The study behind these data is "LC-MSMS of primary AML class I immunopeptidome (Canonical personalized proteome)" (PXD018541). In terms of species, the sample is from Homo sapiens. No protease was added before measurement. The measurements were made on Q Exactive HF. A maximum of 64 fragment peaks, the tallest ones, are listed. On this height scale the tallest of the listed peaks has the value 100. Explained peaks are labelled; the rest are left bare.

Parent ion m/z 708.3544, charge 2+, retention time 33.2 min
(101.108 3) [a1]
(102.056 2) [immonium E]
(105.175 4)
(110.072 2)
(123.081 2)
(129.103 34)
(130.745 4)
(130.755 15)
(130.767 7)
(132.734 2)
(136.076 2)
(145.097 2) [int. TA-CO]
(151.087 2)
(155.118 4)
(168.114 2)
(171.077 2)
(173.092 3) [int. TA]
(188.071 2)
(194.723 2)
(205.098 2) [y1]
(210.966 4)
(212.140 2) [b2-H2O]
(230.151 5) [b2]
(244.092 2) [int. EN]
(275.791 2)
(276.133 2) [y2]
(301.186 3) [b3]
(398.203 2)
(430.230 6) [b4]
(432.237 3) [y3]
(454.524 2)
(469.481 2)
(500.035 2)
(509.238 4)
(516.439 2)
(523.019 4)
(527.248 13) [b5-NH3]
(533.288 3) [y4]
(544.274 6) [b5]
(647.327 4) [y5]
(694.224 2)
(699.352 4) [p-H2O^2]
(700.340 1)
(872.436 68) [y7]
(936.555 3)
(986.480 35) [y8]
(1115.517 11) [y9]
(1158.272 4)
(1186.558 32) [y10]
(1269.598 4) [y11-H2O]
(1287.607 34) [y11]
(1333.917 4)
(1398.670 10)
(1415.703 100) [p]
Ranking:
* KTAENPQNTRAW - firm
Modifications: none | Molecular formula: C60H94N20O20 | Monoisotopic mass: 1414.6953 Da | Explained intensity: 72% | Cleavages seen: 10 of 11 | Protein's organism: Homo sapiens